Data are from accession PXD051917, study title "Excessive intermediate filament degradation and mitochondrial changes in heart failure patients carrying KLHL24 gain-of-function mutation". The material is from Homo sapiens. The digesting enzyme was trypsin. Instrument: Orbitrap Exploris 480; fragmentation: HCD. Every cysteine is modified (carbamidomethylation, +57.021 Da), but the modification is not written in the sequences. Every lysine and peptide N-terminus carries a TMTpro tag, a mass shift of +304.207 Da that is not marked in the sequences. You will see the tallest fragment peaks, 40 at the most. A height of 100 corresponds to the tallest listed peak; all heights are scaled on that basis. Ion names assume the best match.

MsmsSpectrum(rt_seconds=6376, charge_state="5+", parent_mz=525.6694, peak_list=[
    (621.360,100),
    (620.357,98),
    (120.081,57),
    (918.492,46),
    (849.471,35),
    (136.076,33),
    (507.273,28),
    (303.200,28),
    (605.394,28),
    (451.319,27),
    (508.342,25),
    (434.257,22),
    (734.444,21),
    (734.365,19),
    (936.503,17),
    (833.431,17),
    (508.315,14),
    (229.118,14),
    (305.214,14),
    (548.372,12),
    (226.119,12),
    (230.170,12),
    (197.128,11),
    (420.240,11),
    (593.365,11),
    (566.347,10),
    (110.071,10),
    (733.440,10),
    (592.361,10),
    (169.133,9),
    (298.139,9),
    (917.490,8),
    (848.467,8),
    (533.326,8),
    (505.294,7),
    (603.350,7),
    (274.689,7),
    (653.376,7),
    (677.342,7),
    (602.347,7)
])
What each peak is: immonium F 120.08, immonium Y 136.08, y3++ 303.20, intact tag 305.21, b1+ 434.26, y1+ 451.32, b2+ 505.29, y2+ 508.34, y3+ 605.39, b4+ 677.34, b5+ 734.37, b6+ 833.43
Candidates:
1) EAGDGVFECEYYPVVPGK: 90%
Mods: only the fixed ones | Monoisotopic mass: 2623.3125 Da | Precursor error: -0.7 ppm